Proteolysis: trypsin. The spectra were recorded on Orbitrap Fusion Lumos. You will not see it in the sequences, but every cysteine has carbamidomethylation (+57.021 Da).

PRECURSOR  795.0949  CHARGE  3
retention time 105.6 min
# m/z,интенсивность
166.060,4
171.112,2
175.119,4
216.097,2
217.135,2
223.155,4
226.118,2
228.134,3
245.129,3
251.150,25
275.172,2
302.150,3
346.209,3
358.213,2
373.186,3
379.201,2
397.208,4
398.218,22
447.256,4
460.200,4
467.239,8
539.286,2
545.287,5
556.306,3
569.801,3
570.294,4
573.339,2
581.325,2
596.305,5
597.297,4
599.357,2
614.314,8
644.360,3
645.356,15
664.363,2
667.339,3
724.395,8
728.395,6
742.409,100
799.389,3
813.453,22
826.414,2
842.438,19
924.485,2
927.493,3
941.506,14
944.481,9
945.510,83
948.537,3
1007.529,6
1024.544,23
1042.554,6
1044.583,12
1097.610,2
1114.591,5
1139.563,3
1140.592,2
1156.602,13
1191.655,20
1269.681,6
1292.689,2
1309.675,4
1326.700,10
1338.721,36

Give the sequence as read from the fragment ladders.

In neutral form, the 3+ precursor at m/z 795.0949 has a mass of 2382.263 Da.

From the C-terminus, the y series, with water plus one proton (19.018) as its origin:
y2 275.172: +256.154 = possibly K + Q (order not shown)
y3 346.209: +71.037 = A
y4 447.256: +101.047 = T
y6 645.356: +198.100 = possibly P + T (order not shown)
y7 742.409: +97.053 = P
y8 813.453: +71.044 = A
y9 944.481: +131.028 = M
y11 1114.591: +170.110 = possibly A + V, or G + L/I (order not shown)
Spacing between the final y ion and MH+: 1268.68 = an open gap

b ions, from the N-terminus, starting at a proton (1.007):
b2 245.129: +244.122 = possibly F + P, or L/I + M (order not shown)
b3 358.213: +113.084 = L/I
b 599.357: +241.144 = possibly L/I + Q (order not shown)
b 728.395: +129.038 = E
b 842.438: +114.043 = N
b 941.506: +99.068 = V
b 1042.554: +101.048 = T
b 1156.602: +114.048 = N
b 1269.681: +113.079 = L/I
b 1326.700: +57.019 = G

From b 1326.700, y 944.481 and the neutral mass: 113.10 = L/I

Combined: [gap 244.122]L[gap 241.144]ENVTNLGLMAP[gap 198.100]TA[gap 256.154]. These steps give only the mass of each gap. Any L could be I.

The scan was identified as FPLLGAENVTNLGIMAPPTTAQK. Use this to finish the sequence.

244.122: FP, 244.121 by calculation
241.144: LGA, 241.143 by calculation
198.100: PT, 198.100 by calculation
256.154: QK, 256.154 by calculation
The peptide's calculated mass is 2382.262 Da.

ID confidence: near certain, 98%
Peak identities:
int(LG) 171.11
int(TN) 216.10
a2 217.14
int(NL) 228.13
b2 245.13
y2 275.17
y3 346.21
b3 358.21
int(PPTT) 397.21
y8-H2O(2+) 398.22
y4 447.26
int(PLLGAE) 581.33
int(PPTTAQ) 596.31
b6 599.36
y6 645.36
y7-H2O 724.40
b7 728.40
y7 742.41
y8 813.45
b8 842.44
b9-NH3 924.49
b9 941.51
y9 944.48
b10-H2O 1024.54
b10 1042.55
y11 1114.59
b11-NH3 1139.56
b11 1156.60
b12 1269.68
b13-NH3 1309.68
b13 1326.70
Likely interfering peptide: LHFFVPGFAPLTSR, charge 2, m/z 794.94; its peaks: y1 175.12, b2 251.15, b4 545.29, y5 573.34, y9 945.51, y10 1044.58, y11 1191.66, y12 1338.72